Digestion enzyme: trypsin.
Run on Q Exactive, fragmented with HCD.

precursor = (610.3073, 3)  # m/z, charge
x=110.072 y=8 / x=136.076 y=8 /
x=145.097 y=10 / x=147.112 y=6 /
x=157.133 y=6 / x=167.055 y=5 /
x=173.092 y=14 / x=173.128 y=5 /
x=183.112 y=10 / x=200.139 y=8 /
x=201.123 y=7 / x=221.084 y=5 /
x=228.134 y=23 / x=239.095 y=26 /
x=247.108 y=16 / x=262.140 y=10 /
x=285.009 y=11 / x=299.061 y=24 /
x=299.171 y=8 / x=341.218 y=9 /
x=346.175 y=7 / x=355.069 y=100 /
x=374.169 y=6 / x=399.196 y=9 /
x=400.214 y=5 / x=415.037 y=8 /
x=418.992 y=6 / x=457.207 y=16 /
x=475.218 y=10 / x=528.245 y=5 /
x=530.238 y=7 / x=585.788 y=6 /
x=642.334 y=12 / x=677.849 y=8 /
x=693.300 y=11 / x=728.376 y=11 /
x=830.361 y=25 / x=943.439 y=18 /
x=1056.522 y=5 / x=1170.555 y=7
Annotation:
110.072 imm(H)
136.076 imm(Y)
145.097 int(TA-CO)
147.112 y1
173.092 int(TA)
173.128 int(VT-CO)
183.112 int(VT-H2O)
200.139 int(LN-CO)
201.123 int(VT)
228.134 int(LN)
247.108 a2
262.140 y2
299.171 int(ALN)
341.218 int(LNI)
346.175 a3
374.169 b3
399.196 y3
457.207 b4-H2O
475.218 b4
528.245 b5-H2O
530.238 y4
585.788 y9^2+
642.334 y10^2+
677.849 y11^2+
693.300 y5
728.376 y12^2+
830.361 y6
943.439 y7
1056.522 y8
1170.555 y9
Ranked matches:
  [Gln->pyro-Glu]-QYVTALNIIHYMHDK	confident
PTMs: cyclisation to pyroglutamate on the N-terminus
Formula: C84H125N21O23S
Precursor error: +1.2 ppm
Share of listed intensity explained: 61%
Bond coverage: 12 of 14
Order not fixed by the main ion series: Q1-V3